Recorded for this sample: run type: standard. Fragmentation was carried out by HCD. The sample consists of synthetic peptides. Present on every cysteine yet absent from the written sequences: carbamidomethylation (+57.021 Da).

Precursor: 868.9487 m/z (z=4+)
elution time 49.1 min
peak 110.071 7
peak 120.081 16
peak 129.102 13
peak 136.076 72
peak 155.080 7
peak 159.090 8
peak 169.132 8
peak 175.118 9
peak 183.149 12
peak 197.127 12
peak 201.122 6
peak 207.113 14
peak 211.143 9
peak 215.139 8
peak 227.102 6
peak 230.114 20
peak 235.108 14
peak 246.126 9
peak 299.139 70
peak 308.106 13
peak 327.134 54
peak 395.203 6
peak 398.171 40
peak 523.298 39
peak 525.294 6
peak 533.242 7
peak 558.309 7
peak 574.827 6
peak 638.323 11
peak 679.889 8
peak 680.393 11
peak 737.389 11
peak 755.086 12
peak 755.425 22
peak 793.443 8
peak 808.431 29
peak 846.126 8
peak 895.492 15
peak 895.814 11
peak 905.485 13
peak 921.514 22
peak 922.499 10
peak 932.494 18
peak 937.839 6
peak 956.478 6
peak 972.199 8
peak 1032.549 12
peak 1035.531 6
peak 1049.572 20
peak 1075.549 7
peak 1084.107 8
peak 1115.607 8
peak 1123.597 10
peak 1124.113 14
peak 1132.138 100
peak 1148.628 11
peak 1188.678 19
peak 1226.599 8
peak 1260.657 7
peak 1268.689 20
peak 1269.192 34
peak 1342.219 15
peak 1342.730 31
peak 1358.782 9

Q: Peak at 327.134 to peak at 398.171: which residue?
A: Observed 71.037, residue mass 71.037, matched to alanine (A).

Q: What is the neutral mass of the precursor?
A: Result 3471.766 Da; calc: (m/z − 1.00728) × 4.

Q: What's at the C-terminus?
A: Arginine, i.e. R.

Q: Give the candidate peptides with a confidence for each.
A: YYAYTQFCLPGSARPIPEPLVQLAVDKGYR (confidence 99%)

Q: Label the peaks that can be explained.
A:
175.118 y1
395.203 y3
523.298 y4
638.323 y5
737.389 y6
808.431 y7
921.514 y8
1049.572 y9
525.294 y9(2+)
1148.628 y10
574.827 y10(2+)
1358.782 y12
679.889 y12(2+)
1132.138 y21(2+)
755.086 y21(3+)
1188.678 y22(2+)
1268.689 y23(2+)
846.126 y23(3+)
1342.219 y24(2+)
937.839 y25(3+)
327.134 b2
398.171 b3
1032.549 y9-NH3
1123.597 y21-NH3(2+)
299.139 a2
155.080 internal-PG
183.149 internal-LP-CO
207.113 internal-YA-CO
211.143 internal-LP
227.102 internal-PE
230.114 internal-TQ
235.108 internal-YA
308.106 internal-FC
120.081 imm(F)
136.076 imm(Y)
680.393 y12(2+) 13C
755.425 y21(3+) 13C
1269.192 y23(2+) 13C
1342.730 y24(2+) 13C

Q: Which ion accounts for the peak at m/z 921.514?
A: The peak at m/z 921.514 is y8: the last 8 residues (LAVDKGYR), charge 1+.

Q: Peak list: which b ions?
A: b2 and b3.